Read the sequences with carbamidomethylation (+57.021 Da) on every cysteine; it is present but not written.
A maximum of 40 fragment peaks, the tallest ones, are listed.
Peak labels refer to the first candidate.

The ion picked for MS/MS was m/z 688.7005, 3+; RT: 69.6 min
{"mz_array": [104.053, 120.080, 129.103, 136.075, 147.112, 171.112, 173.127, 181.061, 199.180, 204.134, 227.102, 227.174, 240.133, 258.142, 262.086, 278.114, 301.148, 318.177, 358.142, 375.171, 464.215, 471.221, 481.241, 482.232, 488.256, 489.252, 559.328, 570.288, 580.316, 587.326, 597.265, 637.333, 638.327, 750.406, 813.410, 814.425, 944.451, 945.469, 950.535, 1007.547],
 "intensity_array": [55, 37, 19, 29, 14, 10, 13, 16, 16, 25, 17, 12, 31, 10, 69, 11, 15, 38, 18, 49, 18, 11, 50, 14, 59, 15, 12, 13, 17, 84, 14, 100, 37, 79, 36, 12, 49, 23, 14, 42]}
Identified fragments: y1 +K 147.112, y2 +G 204.134, y3 +N 318.177, y4 +Y 481.241, y5 +V 580.316, y6 +G 637.333, y7 +I 750.406, y9 +SI 950.535, y10 +G 1007.547, b2 +NM[+15.9949] 262.086, b3 +I 375.171, b4 +I 488.256, b5 +V 587.326, b7 +PE 813.410, b8 +M 944.451, y1-H2O 129.103, y3-NH3 301.148, y4-NH3 464.215, b3-NH3 358.142, b4-NH3 471.221, b5-NH3 570.288, a5 559.328, internal IG 171.112, internal II-CO 199.180, internal PE 227.102, internal II 227.174, internal YN 278.114, imm. M 104.053, imm. Y 136.075
Top candidate: NM[+15.9949]IIVPEMIGSIIGVYNGK 99%
Chemical formula: C92H154N22O27S2 | Precursor mass error: +0.1 ppm | Intensity explained: 82% | Bonds covered: 15 of 18 | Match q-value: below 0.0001 | Stretches of unproven order: N1-M2, P6-E7, S11-I12

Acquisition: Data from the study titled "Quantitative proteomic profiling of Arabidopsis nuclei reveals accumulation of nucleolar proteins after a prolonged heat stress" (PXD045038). Sample from Arabidopsis thaliana. The study asks how heat stress changes the nuclear proteome of Arabidopsis seedlings. Nuclei were isolated from 15-day-old Col-0 seedlings at 22 °C, after 37 °C for 4 h or 24 h, and after 24 h recovery at 22 °C, with three biological replicates each, and analysed by label-free quantification. The sample: strain: Col-0; material: seedling nuclei; time: 15-day-old seedlings; medium: MS medium with 1% sucrose; extract: nuclear protein extract. Enzyme used for proteolysis: trypsin. Measured on Q Exactive Plus.